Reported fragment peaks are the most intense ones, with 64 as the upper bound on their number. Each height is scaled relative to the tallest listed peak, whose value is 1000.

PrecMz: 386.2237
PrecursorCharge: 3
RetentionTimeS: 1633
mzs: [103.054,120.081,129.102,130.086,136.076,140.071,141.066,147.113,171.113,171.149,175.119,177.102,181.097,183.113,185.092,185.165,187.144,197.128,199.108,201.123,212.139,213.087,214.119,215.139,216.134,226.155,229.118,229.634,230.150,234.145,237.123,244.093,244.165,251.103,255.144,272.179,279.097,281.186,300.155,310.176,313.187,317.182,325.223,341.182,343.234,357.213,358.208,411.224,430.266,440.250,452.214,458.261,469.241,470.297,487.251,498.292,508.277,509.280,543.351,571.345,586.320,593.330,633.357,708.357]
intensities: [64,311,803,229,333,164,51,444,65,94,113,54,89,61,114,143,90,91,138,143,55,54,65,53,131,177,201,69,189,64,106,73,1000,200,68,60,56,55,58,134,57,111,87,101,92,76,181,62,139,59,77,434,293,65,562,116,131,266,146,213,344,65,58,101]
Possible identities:
1) TKLDIVENPK (confidence 99%)
Modified residues: none
Molecular formula: C51H89N13O17
Calculated monoisotopic mass: 1155.6499 Da
Precursor error: -0.6 ppm
Neutral mass: 1155.649 Da
Residues whose order the peaks leave open: T1-K2
Peak labels:
m/z 129.102: y1-H2O
m/z 130.086: y1-NH3
m/z 147.113: y1
m/z 201.123: int(LD-CO)
m/z 212.139: b2-H2O
m/z 226.155: y2-H2O
m/z 229.118: int(LD)
m/z 229.634: b4^2+
m/z 230.150: b2
m/z 244.093: int(EN)
m/z 244.165: y2
m/z 325.223: b3-H2O
m/z 341.182: y3-NH3
m/z 343.234: b3
m/z 357.213: int(KLD)
m/z 358.208: y3
m/z 430.266: a4
m/z 440.250: b4-H2O
m/z 458.261: b4
m/z 469.241: y4-H2O
m/z 470.297: int(KLDI)
m/z 487.251: y4
m/z 543.351: a5
m/z 571.345: b5
m/z 586.320: y5

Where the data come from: The study covers Sulfurospirillum multivorans and Sulfurospirillum cavolei NBRC 109482. Conditions of this sample: material: cells; extract: crude extract, short SDS gel cleanup. The sample was digested using trypsin. Fragmentation was carried out by HCD, with Orbitrap Fusion as the instrument.